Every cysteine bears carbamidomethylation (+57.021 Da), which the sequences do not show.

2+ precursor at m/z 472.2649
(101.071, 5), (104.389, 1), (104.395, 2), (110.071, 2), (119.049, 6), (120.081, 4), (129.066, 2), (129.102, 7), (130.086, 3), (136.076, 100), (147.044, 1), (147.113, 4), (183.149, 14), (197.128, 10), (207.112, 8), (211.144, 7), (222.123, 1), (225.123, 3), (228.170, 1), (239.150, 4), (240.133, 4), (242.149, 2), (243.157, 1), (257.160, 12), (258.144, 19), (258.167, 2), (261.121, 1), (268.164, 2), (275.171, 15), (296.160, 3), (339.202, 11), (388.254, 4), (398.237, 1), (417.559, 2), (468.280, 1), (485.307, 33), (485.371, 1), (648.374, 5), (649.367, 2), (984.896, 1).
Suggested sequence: [Gln->pyro-Glu]-QLAYPIQK (0.99)
Modified residues: cyclisation to pyroglutamate on the N-terminus
Formula: C45H70N10O12
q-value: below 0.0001
Organism: Bordetella bronchiseptica
Assignments: 101.071 (immonium Q) | 129.102 (y1-H2O) | 130.086 (y1-NH3) | 136.076 (immonium Y) | 147.113 (y1) | 183.149 (internal PI-CO) | 197.128 (a2) | 207.112 (b2-H2O) | 211.144 (internal PI) | 225.123 (b2) | 242.149 (internal IQ) | 243.157 (y4++) | 257.160 (y2-H2O) | 258.144 (y2-NH3) | 261.121 (internal YP) | 268.164 (a3) | 275.171 (y2) | 296.160 (b3) | 339.202 (internal PIQ) | 388.254 (y3) | 468.280 (y4-NH3) | 485.307 (y4) | 648.374 (y5)

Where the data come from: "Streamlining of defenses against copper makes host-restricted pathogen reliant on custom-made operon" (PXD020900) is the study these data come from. The specimen is from Bordetella bronchiseptica. enzyme=trypsin. MS/MS acquired on Q Exactive.